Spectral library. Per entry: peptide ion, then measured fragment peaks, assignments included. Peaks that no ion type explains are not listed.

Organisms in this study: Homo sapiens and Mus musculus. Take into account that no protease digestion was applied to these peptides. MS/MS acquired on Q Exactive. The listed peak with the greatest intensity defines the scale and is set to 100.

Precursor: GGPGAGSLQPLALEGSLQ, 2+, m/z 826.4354
101.070|7 Q immonium
102.055|9 E immonium
130.049|37 y1-NH3+
147.076|100 y1+
173.128|9 SL-CO internal
201.123|7 SL internal
243.133|9 y2-NH3+
260.160|38 y2+
282.181|8 PLA internal
300.156|5 LEG internal
312.164|5 a5+
340.159|15 b5+
386.202|5 y4-H2O+
395.266|5 PLAL internal
397.182|7 b6+
404.212|7 y4+
484.215|5 b7+
524.307|14 PLALE internal
533.255|12 y5+
579.287|10 b8-H2O+
581.323|6 PLALEG internal
597.299|10 b8+
646.340|18 y6+
707.344|26 b9-H2O+
708.337|11 b9-NH3+
717.374|7 y7+
725.353|34 b9+
909.495|9 y9-H2O+
927.512|39 y9+
935.492|11 b11+
988.512|8 b12-H2O+
1006.526|47 b12+
1101.592|5 b13-H2O+
1119.604|13 b13+
1248.640|8 b14+
1374.700|16 b16-H2O+
1375.678|9 b16-NH3+
1392.691|7 b16+
Posterior probability: 0.99

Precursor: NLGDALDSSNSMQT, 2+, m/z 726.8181
104.053|54 M immonium
120.065|20 y1+
191.084|9 SM-CO internal
200.139|100 a2+
202.081|7 SN internal
219.078|8 SM internal
228.134|53 b2+
230.113|79 y2-H2O+
231.097|48 y2-NH3+
244.092|7 GDA internal
248.123|44 y2+
260.105|13 MQ internal
347.136|6 SMQ internal
357.174|7 LGDA internal
361.153|6 y3-H2O+
362.135|9 y3-NH3+
379.161|7 y3+
383.154|9 b4-NH3+
400.181|15 b4+
454.193|16 b5-NH3+
471.219|16 b5+
556.305|6 a6+
567.276|14 b6-NH3+
584.304|13 b6+
699.328|17 b7+
736.287|8 y7-H2O+
769.334|9 b8-NH3+
786.360|8 b8+
851.307|7 y8-H2O+
1056.458|32 b11-H2O+
1057.437|15 b11-NH3+
1074.460|52 b11+
1188.482|6 b12-NH3+
Posterior probability: 0.99